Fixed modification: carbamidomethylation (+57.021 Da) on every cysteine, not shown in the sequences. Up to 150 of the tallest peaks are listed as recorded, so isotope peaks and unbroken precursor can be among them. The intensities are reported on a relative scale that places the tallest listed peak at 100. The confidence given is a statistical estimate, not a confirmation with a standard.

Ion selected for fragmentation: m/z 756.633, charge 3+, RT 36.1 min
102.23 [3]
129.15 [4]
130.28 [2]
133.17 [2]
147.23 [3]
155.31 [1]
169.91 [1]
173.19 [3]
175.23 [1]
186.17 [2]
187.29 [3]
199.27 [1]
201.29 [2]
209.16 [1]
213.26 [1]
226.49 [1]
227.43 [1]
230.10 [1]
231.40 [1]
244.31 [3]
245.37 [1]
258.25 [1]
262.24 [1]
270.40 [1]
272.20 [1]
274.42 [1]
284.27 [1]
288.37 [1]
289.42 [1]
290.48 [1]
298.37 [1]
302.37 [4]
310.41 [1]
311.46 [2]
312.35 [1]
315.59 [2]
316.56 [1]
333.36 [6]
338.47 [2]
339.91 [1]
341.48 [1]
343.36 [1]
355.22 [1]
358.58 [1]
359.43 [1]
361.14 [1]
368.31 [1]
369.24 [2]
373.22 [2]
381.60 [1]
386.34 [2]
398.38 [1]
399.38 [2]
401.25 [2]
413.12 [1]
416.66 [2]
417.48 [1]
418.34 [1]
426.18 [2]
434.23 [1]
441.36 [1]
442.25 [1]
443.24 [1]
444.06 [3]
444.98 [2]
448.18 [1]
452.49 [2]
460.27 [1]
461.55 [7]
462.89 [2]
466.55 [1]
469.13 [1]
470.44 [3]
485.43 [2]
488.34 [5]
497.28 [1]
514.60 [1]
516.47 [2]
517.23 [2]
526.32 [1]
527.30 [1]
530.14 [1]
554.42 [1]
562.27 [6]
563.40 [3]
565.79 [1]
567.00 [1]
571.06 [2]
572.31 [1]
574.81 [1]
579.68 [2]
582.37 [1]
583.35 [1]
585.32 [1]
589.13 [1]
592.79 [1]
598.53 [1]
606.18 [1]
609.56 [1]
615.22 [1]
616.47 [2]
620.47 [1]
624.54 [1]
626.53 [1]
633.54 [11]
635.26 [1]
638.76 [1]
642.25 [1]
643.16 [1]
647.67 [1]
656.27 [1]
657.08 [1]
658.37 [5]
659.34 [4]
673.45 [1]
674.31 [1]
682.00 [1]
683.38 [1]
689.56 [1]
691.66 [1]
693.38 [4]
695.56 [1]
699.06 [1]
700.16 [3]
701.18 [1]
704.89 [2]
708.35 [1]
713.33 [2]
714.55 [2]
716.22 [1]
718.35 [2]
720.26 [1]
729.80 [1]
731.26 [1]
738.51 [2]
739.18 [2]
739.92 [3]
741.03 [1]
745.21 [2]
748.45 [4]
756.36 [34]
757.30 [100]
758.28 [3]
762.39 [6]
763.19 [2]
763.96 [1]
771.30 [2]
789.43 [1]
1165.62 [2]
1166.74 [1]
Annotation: y1-H2O+ (129.15); y1+ (147.23); b2+ (173.19); b3+ (302.37); y3+ (333.36); b4+ (359.43); y4+ (461.55); b5+ (488.34); y5+ (562.27); y6+ (633.54); b7+ (718.35); y7+ (762.39); y7+ iso1 (763.19); b8+ (789.43); y10+ (1165.62); y10+ iso1 (1166.74)
Ranked matches:
  DGEGETEANAEDQCEATQGEK, probability 0.99
Modifications: only the fixed ones
Formula: C86H134N26O44S
Bonds covered: 13 of 20
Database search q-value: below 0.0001
Source protein: Sodium/potassium/calcium exchanger 1 (Slc24a1, Q91WD8)
Location: 867-887

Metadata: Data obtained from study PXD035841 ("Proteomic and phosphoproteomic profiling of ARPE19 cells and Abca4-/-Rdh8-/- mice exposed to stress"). The study's record names Homo sapiens and Mus musculus. Cleaved with trypsin. Peptides were fragmented with HCD and the spectra were recorded on Orbitrap Fusion Lumos. Fragment m/z values are accurate only to about 0.5.